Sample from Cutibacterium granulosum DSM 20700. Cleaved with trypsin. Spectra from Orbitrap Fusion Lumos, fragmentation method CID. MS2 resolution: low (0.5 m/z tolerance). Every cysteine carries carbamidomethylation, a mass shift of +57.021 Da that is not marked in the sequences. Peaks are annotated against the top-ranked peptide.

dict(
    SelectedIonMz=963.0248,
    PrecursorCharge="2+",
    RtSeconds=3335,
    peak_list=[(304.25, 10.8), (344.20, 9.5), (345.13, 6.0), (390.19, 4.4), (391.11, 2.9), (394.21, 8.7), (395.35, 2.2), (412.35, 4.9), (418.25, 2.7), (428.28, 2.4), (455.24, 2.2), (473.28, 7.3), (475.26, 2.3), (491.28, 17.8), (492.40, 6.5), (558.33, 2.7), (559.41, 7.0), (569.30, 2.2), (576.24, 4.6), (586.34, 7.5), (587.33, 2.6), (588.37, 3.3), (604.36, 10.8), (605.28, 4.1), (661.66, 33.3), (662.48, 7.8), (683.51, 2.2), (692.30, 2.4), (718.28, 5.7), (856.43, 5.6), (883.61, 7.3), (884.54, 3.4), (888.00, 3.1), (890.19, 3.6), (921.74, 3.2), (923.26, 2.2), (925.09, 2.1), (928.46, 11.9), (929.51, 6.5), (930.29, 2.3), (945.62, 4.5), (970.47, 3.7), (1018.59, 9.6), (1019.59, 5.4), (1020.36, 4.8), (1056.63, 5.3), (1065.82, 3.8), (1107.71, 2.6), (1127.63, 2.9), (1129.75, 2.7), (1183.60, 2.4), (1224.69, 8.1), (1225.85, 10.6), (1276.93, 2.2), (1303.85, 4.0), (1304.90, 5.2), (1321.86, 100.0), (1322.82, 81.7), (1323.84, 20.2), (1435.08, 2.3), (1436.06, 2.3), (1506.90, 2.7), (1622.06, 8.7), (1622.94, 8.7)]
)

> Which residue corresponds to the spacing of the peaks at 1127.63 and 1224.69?
The separation is 97.06, consistent with proline (P) at residue mass 97.05.

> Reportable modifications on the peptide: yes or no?
None.

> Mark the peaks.
| m/z | ion |
|---|---|
| 304.25 | y2+ +ER |
| 605.28 | y5+ +GED |
| 718.28 | y6+ +L |
| 928.46 | y8+ +PI |
| 1056.63 | y9+ +K |
| 1127.63 | y10+ +A |
| 1224.69 | y11+ +P |
| 1321.86 | y12+ +P |
| 661.66 | y12++ |
| 344.20 | b3+ +TLE |
| 491.28 | b4+ +F |
| 604.36 | b5+ +I |
| 1506.90 | b14+ |
| 1622.06 | b15+ +D |
| 473.28 | b4-H2O+ |
| 586.34 | b5-H2O+ |
| 683.51 | b6-H2O+ |
| 492.40 | b4+ iso1 |
| 929.51 | y8+ iso1 |
| 1322.82 | y12+ iso1 |
| 1622.94 | b15+ iso1 |

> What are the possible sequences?
#1 TLEFIPPAKPILGEDER: 99%

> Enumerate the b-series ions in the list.
b3, b4, b5, b14 and b15.

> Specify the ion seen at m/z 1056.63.
m/z 1056.63 is labelled y9+, which refers to the last 9 residues (KPILGEDER), charge 1+.